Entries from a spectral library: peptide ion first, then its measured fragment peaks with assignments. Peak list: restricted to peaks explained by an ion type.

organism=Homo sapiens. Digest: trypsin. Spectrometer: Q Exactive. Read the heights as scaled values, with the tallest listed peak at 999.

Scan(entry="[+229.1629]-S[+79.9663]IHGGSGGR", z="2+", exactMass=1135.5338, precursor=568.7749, productMz=[110.071,112.087,158.092,175.119,215.113,230.170,289.162,308.170,314.151,332.192,397.168,412.276,433.214,473.209,490.236,519.784,610.268,627.295,740.378], relInt=[999,224,152,349,52,506,49,63,178,52,100,149,54,49,362,461,83,249,144], ion=["immonium H","immonium R-NH3","y1-NH3","y1","y2-NH3","cleaved tag","y3","int. IHG","y7(2+)","b5-H3PO4(2+)","b1","b2-H3PO4","y5","y6-NH3","y6","prec-H3PO4(2+)","y7-NH3","y7","y8"])
Conf.: confident

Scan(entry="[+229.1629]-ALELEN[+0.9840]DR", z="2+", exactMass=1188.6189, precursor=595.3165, productMz=[112.087,158.092,175.119,215.139,217.081,230.170,243.134,245.076,273.118,273.211,290.145,301.207,386.296,388.146,405.172,414.290,515.338,543.333,647.298,656.415,785.460,889.424,900.487], relInt=[128,235,999,64,48,685,101,52,111,158,724,308,58,47,85,163,135,432,98,168,84,64,119], ion=["immonium R-NH3","y1-NH3","y1","int. LE-CO","int. EN[+0.9840]-CO","cleaved tag","int. LE","int. EN[+0.9840]","y2-NH3","a1","y2","b1","a2","y3-NH3","y3","b2","a3","b3","y5","b4","b5","y7","b6"])
Conf.: confident

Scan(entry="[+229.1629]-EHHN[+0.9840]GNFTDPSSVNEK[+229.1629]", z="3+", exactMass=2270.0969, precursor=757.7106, productMz=[110.071,120.081,157.097,167.081,172.071,185.092,230.170,247.129,253.092,275.125,287.098,317.169,331.217,359.212,374.681,376.275,451.208,460.214,468.276,487.307,496.271,505.317,533.750,575.266,602.337,605.335,619.360,633.328,641.785,718.427,748.354,805.377,805.460,892.490,919.421,989.543], relInt=[707,170,78,87,53,109,999,58,54,52,107,63,182,590,127,524,104,191,305,76,981,287,47,73,77,221,479,307,62,113,168,79,169,89,79,301], ion=["immonium H","immonium F","int. PS-CO","int. PS-H2O","int. GN","int. PS","cleaved tag","int. HH-CO","int. HN[+0.9840]","int. HH","int. N[+0.9840]GN","b3(2+)","a1","b1","b4(2+)","y1","b6-H2O(2+)","b6(2+)","a2","y2-H2O","b2","y2","b7(2+)","b8-H2O(2+)","y3-NH3","a3","y3","b3","b9(2+)","y4","b4","b5","y5","y6","b6","y7"])
Conf.: probable

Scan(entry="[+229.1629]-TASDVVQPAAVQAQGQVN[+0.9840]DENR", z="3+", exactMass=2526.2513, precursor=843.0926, productMz=[141.102,158.092,169.097,175.119,186.087,200.102,228.134,230.170,240.134,272.134,289.161,299.171,331.217,339.202,385.182,402.255,418.203,489.286,533.230,586.300,604.313,630.246,648.257,703.380,747.328,774.452,802.449,902.515,930.507,932.402,1043.440,1098.597,1131.500,1242.536,1259.556,1597.759], relInt=[121,67,263,186,39,49,95,327,307,69,130,41,86,41,40,35,198,47,452,31,999,43,248,827,64,57,494,67,493,126,48,50,103,46,43,33], ion=["int. PA-CO","y1-NH3","int. PA","y1","int. QG","int. QA","int. VQ","cleaved tag","int. PAA","y2-NH3","y2","int. AVQ","b1","int. PAAV","int. QAQG","b2","y3","b3","y4","b4-H2O","b4","y5-H2O","y5","b5","y6","a6","b6","a7","b7","y8","y9-NH3","b9","y10","y11-NH3","y11","y15"])
Conf.: confident

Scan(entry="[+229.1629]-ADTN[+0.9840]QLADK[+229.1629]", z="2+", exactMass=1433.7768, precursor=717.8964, productMz=[230.170,244.092,273.212,301.207,376.275,416.233,489.287,491.302,517.283,562.339,614.298,632.308,675.424,709.386,732.371,760.366,786.453,803.484,845.454,873.451,944.490,1019.556,1059.518], relInt=[999,32,91,90,421,292,38,87,50,85,22,380,44,22,57,162,49,47,51,73,50,41,90], ion=["cleaved tag","int. N[+0.9840]Q","a1","b1","y1","b2","a3","y2","b3","y3","b4-H2O","b4","y4","prec-NH3(2+)","a5","b5","y5-NH3","y5","a6","b6","b7","y7","b8"])
Conf.: confident

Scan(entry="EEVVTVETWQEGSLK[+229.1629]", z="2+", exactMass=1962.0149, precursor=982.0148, productMz=[159.091,171.148,173.128,183.112,199.144,201.123,229.117,230.169,231.097,241.081,259.092,282.180,300.191,315.144,330.165,340.149,358.159,376.274,429.234,457.230,489.359,540.267,576.392,633.410,744.442,762.451,872.500,873.487,890.510,1076.591,1177.627,1306.676], relInt=[354,100,223,211,73,420,228,915,410,352,999,227,90,129,104,279,493,946,90,69,327,222,223,586,119,354,92,230,299,147,145,126], ion=["immonium W","int. VV-CO","int. VT-CO","int. VT-H2O","int. VV","int. VT","int. EV","cleaved tag","a2","b2-H2O","b2","int. VVT-H2O","int. VVT","int. WQ","a3","b3-H2O","b3","y1","a4","b4","y2","b5-H2O","y3","y4","y5-H2O","y5","y6-H2O","y6-NH3","y6","y7","y8","y9"])
Conf.: confident